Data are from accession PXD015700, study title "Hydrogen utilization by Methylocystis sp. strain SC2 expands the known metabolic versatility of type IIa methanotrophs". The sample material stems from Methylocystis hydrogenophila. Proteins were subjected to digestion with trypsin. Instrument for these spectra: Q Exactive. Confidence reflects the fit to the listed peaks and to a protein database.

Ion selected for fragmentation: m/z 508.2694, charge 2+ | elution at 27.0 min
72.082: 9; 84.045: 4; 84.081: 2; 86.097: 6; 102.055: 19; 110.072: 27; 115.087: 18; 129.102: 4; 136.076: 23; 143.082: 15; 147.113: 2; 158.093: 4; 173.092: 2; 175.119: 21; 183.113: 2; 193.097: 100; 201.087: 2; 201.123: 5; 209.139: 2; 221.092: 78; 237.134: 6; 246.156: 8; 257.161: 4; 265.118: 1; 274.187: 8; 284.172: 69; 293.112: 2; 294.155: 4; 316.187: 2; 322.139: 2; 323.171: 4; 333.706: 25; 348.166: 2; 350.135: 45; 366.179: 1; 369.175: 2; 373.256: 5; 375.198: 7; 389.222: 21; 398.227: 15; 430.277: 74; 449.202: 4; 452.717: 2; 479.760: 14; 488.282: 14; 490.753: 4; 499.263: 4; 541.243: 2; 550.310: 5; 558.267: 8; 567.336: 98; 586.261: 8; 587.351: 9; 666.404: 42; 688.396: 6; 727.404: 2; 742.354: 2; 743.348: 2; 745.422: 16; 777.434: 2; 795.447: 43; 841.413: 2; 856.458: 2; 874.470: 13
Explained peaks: {"175.119": "y(1)", "274.187": "y(2)", "373.256": "y(3)", "430.277": "y(4)", "567.336": "y(5)", "284.172": "y(5)^2", "666.404": "y(6)", "333.706": "y(6)^2", "795.447": "y(7)", "398.227": "y(7)^2", "479.760": "y(8)^2", "221.092": "b(2)", "350.135": "b(3)", "449.202": "b(4)", "586.261": "b(5)", "742.354": "b(7)", "841.413": "b(8)", "158.093": "y(1)-NH3", "257.161": "y(2)-NH3", "550.310": "y(5)-NH3", "777.434": "y(7)-H2O", "389.222": "y(7)-H2O^2", "193.097": "a(2)", "322.139": "a(3)", "558.267": "a(5)", "499.263": "precursor-H2O^2", "209.139": "internal VH-CO", "237.134": "internal VH", "265.118": "internal YE-CO", "293.112": "internal YE", "294.155": "internal VHG", "348.166": "internal EVH-H2O", "366.179": "internal EVH", "72.082": "Imm-V", "84.045": "Imm-E-H2O", "102.055": "Imm-E", "110.072": "Imm-H", "136.076": "Imm-Y"}
Interpretation: GYEVHGVVR
Probability correct: 99%
PTMs: none; Chemical formula: C45H70N14O13; Theoretical neutral mass: 1014.5247 Da; Mass error: -0.4 ppm; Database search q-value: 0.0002; Precursor neutral mass: 1014.524 Da; Order taken from the database: none
Another precursor seems to contribute: AAEGTVIEAR (2+, m/z 508.77): b(2) 143.082, y(2) 246.156, y(3) 375.198, y(4) 488.282, y(5) 587.351, y(6) 688.396, y(7) 745.422